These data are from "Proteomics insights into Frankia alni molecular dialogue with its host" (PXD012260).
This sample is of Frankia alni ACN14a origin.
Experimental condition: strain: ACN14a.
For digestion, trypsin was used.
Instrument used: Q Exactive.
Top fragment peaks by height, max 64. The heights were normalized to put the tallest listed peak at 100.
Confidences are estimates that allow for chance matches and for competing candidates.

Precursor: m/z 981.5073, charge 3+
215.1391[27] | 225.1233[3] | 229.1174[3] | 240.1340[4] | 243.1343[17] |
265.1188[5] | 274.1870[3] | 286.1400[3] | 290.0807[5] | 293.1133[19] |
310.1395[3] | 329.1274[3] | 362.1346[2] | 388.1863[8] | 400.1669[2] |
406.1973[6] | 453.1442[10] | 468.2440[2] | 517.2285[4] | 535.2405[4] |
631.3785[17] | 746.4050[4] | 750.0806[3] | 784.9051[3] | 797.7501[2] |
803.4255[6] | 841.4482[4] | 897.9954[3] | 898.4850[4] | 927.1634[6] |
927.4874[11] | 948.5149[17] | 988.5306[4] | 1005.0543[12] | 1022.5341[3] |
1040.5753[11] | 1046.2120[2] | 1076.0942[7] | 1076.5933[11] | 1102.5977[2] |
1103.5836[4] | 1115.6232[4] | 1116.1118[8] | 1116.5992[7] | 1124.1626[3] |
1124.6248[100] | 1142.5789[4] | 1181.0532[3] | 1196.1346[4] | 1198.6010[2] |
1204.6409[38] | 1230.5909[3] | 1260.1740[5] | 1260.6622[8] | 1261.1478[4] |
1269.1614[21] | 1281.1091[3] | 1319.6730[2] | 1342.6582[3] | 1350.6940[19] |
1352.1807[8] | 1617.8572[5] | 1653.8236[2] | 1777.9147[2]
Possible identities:
1. EIYEC(cam)PAAITLLTAHRDLEDLTLER, probability 0.99
Modified residues: carbamidomethylation on C5
Bond coverage: 14 of 24
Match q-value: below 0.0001
Protein match: Argininosuccinate synthase (argG, Q0RFB2)
Organism: Frankia alni
Neutral mass: 2941.500 Da
Residues the ladder does not order: E1-I2, T13-D17, L18-E19, L21-R25
Peaks accounted for:
631.38,y(5)
746.41,y(6)
988.53,y(8)
784.91,y(13) 2+
841.45,y(14) 2+
898.00,y(15) 2+
948.51,y(16) 2+
1005.05,y(17) 2+
1040.58,y(18) 2+
1076.09,y(19) 2+
1124.62,y(20) 2+
1204.64,y(21) 2+
1269.16,y(22) 2+
1350.69,y(23) 2+
243.13,b(2)
406.20,b(3)
535.24,b(4)
1115.62,y(20)-H2O 2+
1116.11,y(20)-NH3 2+
1196.13,y(21)-NH3 2+
225.12,b(2)-H2O
388.19,b(3)-H2O
517.23,b(4)-H2O
215.14,a(2)
229.12,int DL
240.13,int PAA
265.12,int YE-CO
290.08,int EC(cam)
293.11,int YE
329.13,int C(cam)PA
400.17,int C(cam)PAA
453.14,int YEC(cam)
1076.59,y(19) 2+ 13C